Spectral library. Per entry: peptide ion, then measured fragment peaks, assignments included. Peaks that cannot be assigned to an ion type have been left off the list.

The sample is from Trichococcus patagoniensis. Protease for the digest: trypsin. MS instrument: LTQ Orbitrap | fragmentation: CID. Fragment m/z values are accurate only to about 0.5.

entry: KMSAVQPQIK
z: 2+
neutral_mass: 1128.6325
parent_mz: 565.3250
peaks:
347.08 / 3.1 b3
418.08 / 3.8 b4
485.25 / 37.1 y4
486.28 / 2.0 y4 13C
499.13 / 3.9 b5-H2O
517.23 / 12.5 b5
556.13 / 40.5 prec-H2O²⁺
613.26 / 10.0 y5
614.15 / 4.1 y5 13C
627.16 / 5.0 b6-H2O
628.17 / 12.5 b6-NH3
645.18 / 26.2 b6
712.24 / 14.2 y6
742.14 / 2.7 b7
783.30 / 13.7 y7
870.26 / 100.0 y8 or b8
965.45 / 3.6 b9-H2O
983.40 / 24.2 b9
1001.23 / 69.6 y9
1002.32 / 7.3 y9 13C
$$$$
Conf.: secure, 99%

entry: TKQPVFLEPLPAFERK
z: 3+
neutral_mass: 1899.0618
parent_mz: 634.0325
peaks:
303.34 / 3.5 y2
358.43 / 19.3 b3
374.63 / 15.5 y6²⁺
482.63 / 11.2 y12³⁺
521.01 / 8.1 b9²⁺
543.94 / 6.4 y9²⁺
625.79 / 8.6 b11²⁺
747.54 / 30.9 y6
772.12 / 100.0 y13²⁺
826.92 / 25.6 y14-H2O²⁺
835.83 / 42.5 y14²⁺
943.36 / 11.0 b8
944.52 / 3.8 b8 13C
1086.64 / 2.6 y9
1346.88 / 3.4 y11
$$$$
Conf.: secure, 99%

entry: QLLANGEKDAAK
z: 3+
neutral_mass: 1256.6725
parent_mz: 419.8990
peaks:
147.16 / 4.8 y1
289.21 / 31.2 y3
359.75 / 14.1 y7²⁺
386.21 / 6.9 y4-H2O
413.84 / 100.0 prec-H2O³⁺
452.36 / 80.2 y9²⁺
476.27 / 66.3 b9-H2O²⁺
508.87 / 88.8 y10²⁺
556.37 / 18.3 b11²⁺ or y11-H2O²⁺
565.43 / 5.5 y11²⁺
$$$$
Conf.: secure, 99%

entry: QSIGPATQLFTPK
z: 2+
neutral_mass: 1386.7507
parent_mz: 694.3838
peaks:
244.17 / 3.7 y2
329.10 / 3.1 b3
345.19 / 7.4 y3
501.76 / 3.7 y9²⁺
530.35 / 8.7 y10²⁺
577.77 / 2.1 y11-H2O²⁺
586.73 / 7.3 y11²⁺
638.20 / 2.9 b7-NH3
685.33 / 100.0 prec-H2O²⁺
733.42 / 3.2 y6
834.21 / 9.9 y7
1002.40 / 17.2 y9
1059.26 / 22.4 y10
1126.63 / 6.8 b11-H2O
1127.37 / 3.0 b11-NH3
1172.48 / 9.6 y11
$$$$
Conf.: secure, 99%

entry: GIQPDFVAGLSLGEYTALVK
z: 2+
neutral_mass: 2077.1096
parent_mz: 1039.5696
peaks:
510.98 / 3.2 b5
531.01 / 3.1 y5
658.04 / 4.9 b6
694.31 / 5.4 y6
729.20 / 4.8 a7
740.21 / 2.6 b7-NH3
757.39 / 37.4 b7
823.15 / 6.2 y7
828.21 / 26.1 b8
880.13 / 27.1 y8
881.48 / 31.2 y17-H2O²⁺
885.22 / 5.7 b9
890.51 / 100.0 y17²⁺
954.31 / 43.3 y18²⁺
981.39 / 6.7 b10-NH3
993.40 / 26.1 y9
994.43 / 3.9 y9 13C
998.33 / 36.0 b10
999.17 / 9.8 b10 13C
1080.39 / 59.9 y10
1085.19 / 10.6 b11
1180.29 / 14.4 b12-H2O
1193.37 / 8.0 y11
1198.19 / 18.6 b12
1199.12 / 5.8 b12 13C
1250.40 / 54.7 y12
1251.49 / 27.5 y12 13C
1321.40 / 66.0 y13
1322.58 / 19.8 y13 13C
1384.34 / 8.0 b14
1385.42 / 3.6 b14 13C
1403.52 / 3.2 y14-NH3
1420.54 / 17.0 y14
1421.69 / 7.7 y14 13C
1547.44 / 7.8 b15
1548.62 / 3.5 b15 13C
1567.52 / 8.0 y15
1568.64 / 4.8 y15 13C
1719.62 / 2.7 b17
1779.70 / 46.5 y17
1780.76 / 37.6 y17 13C
1832.84 / 8.5 b18
1931.93 / 8.8 b19
$$$$
Conf.: secure, 99%